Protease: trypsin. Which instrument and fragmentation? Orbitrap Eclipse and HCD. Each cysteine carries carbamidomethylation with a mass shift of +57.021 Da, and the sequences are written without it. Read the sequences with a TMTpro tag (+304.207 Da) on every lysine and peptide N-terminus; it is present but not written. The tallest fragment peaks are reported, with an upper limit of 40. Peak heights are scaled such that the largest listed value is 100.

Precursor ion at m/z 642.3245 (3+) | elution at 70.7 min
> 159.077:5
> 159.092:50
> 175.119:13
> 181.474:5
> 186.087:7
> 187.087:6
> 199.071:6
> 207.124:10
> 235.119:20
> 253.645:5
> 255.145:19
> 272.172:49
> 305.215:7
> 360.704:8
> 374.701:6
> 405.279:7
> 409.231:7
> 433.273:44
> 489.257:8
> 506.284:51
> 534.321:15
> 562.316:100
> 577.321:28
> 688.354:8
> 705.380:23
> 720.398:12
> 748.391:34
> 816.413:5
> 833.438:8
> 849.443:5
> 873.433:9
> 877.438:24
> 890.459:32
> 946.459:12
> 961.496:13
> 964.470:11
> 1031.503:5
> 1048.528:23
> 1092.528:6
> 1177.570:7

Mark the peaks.
y1 +R = 175.12 | y2 +P = 272.17 | y3 +H = 409.23 | y4 +P = 506.28 | y4^2 = 253.65 | y5 +A = 577.32 | y6 +Q = 705.38 | y7 +Q = 833.44 | y8 +G = 890.46 | y9 +A = 961.50 | y10 +S = 1048.53 | y11 +E = 1177.57 | b1 +Q = 433.27 | b2 +E = 562.32 | b3 +W = 748.39 | b4 +E = 877.44 | b5 +S = 964.47 | b7 +AG = 1092.53 | y2-NH3 = 255.15 | y4-NH3 = 489.26 | y6-NH3 = 688.35 | y7-NH3 = 816.41 | y8-NH3 = 873.43 | y10-NH3 = 1031.50 | b5-H2O = 946.46 | a1 = 405.28 | a2 = 534.32 | a3 = 720.40 | a4 = 849.44 | SA internal = 159.08 | GQ internal = 186.09 | PH-CO internal = 207.12 | PH internal = 235.12 | imm W = 159.09 | tag ion = 305.22

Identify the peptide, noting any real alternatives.
QEWESAGQQAPHPR
Match probability: 99%

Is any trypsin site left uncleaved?
No site was missed.

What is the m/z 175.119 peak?
m/z 175.119 is y1: the last residue (R), charge 1+.

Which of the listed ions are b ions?
b1, b2, b3, b4, b5 and b7.